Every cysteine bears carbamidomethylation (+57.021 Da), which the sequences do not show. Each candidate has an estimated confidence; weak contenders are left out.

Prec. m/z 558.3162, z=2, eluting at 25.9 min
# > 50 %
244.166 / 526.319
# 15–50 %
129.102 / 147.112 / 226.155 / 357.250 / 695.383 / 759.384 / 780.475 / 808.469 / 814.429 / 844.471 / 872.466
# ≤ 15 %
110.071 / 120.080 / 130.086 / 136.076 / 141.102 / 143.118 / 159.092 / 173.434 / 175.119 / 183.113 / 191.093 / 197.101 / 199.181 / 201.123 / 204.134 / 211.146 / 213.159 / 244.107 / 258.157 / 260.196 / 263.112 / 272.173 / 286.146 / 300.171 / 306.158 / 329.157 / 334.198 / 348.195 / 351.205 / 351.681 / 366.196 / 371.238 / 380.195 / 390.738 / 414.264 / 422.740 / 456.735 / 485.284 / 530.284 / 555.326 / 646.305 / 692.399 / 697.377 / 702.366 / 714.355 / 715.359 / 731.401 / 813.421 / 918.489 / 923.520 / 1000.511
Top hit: GRDLLM(ox)GLPK, probability 0.99
PTMs: oxidation on M6
Formula: C48H86N14O14S
Monoisotopic mass: 1114.6169 Da
Precursor error: +0.9 ppm
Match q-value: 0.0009
From protein: Cell shape-determining protein MreB (ppx2, D5RB70)
Location: 233-242
Organism: Fusobacterium nucleatum
Precursor neutral mass: 1114.618 Da
Stretches of unproven order: G1-D3
Fragment ions: 129.102 is y(1)-H2O, 130.086 is y(1)-NH3, 147.112 is y(1), 197.101 is b(2)-NH3, 226.155 is y(2)-H2O, 244.166 is y(2), 329.157 is b(3), 351.681 is b(6)(2+), 357.250 is y(3), 380.195 is b(7)(2+), 526.319 is prec-CH4SO(2+), 555.326 is b(5), 695.383 is b(7)-CH4SO, 702.366 is b(6), 759.384 is b(7), 808.469 is b(8)-CH4SO, 844.471 is a(8), 872.466 is b(8)

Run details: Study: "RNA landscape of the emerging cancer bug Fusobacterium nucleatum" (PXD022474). The material is from Fusobacterium nucleatum subsp. nucleatum ATCC 23726. Sample details: strain: ATCC 23726. The proteins underwent trypsin digestion. Instrument and fragmentation method: Orbitrap Fusion, HCD.